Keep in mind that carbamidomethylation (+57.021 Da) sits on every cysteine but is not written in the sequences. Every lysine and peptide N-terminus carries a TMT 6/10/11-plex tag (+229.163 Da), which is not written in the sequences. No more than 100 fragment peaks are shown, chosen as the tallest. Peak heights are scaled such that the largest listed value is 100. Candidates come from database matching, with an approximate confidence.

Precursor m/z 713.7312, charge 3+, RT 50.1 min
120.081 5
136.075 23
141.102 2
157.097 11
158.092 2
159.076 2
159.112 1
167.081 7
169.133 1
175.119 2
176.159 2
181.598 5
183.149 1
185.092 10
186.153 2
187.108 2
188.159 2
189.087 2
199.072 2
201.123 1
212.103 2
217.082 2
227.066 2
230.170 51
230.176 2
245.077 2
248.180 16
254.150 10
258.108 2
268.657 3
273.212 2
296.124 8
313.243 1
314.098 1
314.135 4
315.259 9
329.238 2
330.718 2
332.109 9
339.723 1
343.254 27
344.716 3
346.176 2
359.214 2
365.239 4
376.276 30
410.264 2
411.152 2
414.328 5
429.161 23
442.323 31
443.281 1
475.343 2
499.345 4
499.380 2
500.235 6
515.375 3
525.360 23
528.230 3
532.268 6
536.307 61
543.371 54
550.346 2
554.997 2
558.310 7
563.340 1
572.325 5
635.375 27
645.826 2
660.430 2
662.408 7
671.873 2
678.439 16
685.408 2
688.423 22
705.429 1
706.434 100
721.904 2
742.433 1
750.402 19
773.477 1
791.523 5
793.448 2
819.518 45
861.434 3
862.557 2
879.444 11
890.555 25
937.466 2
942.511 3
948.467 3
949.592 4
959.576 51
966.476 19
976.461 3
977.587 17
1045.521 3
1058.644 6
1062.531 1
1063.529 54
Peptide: LVTYLASVPSEDVCK 99%
Chemical formula: C90[13C]8H161N19[15N]2O29S
Calculated monoisotopic mass: 2138.1699 Da
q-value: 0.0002
Order taken from the database: none
Assignments:
  706.43 b4+
  536.31 y2+
  1063.53 y7+
  543.37 b3+
  959.58 b7-H2O+
  230.17 whole tag
  819.52 b5+
  442.32 b2+
  376.28 y1+
  343.25 b1+
  635.38 y3+
  890.56 b6+
  429.16 int(PSED)
  136.08 imm Y
  525.36 b3-H2O+
  688.42 b4-H2O+
  966.48 y6+
  750.40 y4+
  977.59 b7+
  678.44 a4+
  157.10 int(PS-CO)
  879.44 y5+
  185.09 int(PS)
  315.26 a1+
  332.11 int(SED)
  296.12 int(PSE-H2O)
  167.08 int(PS-H2O)
  532.27 y7++
  1058.64 b8-H2O+
  414.33 a2+
  791.52 a5+
  314.14 int(PSE)
  949.59 a7+
  861.43 y5-H2O+
  528.23 int(PSEDV)
  1045.52 y7-H2O+
  515.38 a3+
  948.47 y6-H2O+
  268.66 y2++
  187.11 int(SV)
  189.09 int(SE-CO)
  217.08 int(SE)
  245.08 int(ED)
  159.08 int(AS)
  199.07 int(SE-H2O)
  227.07 int(ED-H2O)
  862.56 a6+
  314.10 int(SED-H2O)
  201.12 int(VT)
  159.11 int(SV-CO)

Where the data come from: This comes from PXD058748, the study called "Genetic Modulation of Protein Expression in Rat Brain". Species: Rattus norvegicus. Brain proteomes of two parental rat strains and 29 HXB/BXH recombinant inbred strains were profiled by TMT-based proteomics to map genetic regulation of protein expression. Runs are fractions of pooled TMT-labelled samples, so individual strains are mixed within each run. Experimental condition: material: whole brain. Proteolysis: trypsin. Peptides were fragmented with HCD and the spectra were recorded on Orbitrap Fusion.